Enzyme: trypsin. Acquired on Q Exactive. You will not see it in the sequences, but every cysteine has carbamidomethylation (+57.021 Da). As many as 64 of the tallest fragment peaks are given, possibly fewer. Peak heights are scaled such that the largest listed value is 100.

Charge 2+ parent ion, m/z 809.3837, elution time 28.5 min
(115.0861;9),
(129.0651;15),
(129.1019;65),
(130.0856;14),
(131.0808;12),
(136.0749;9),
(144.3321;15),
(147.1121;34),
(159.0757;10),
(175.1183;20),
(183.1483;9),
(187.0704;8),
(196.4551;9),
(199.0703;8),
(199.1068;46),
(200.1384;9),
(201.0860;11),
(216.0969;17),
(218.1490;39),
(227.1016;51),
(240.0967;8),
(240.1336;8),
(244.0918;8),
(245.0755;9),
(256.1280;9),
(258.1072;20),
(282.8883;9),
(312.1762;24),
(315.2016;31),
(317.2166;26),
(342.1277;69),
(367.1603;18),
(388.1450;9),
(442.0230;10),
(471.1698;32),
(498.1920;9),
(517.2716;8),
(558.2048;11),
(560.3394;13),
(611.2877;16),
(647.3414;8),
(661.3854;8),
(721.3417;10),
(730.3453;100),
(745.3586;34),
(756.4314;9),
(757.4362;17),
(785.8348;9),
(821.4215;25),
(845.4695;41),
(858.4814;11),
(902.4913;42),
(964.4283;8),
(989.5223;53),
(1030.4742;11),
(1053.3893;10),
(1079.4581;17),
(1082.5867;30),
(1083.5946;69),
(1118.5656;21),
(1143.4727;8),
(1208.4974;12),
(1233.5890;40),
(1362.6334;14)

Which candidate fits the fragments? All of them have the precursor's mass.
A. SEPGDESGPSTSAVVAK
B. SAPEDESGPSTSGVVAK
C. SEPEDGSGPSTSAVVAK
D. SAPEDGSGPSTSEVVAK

Choice B (SAPEDESGPSTSGVVAK).

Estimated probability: 99%
Ions assigned:
129.1019: y1-H2O+
130.0856: y1-NH3+
131.0808: a2+
147.1121: y1+
159.0757: b2+
200.1384: y2-H2O+
218.1490: y2+
256.1280: b3+
317.2166: y3+
342.1277: internal PED
367.1603: b4-H2O+
471.1698: internal PEDE
558.2048: internal PEDES
560.3394: y6+
661.3854: y7+
721.3417: y15-H2O++
730.3453: y15++
845.4695: y9+
902.4913: y10+
989.5223: y11+
1118.5656: y12+
1233.5890: y13+
1362.6334: y14+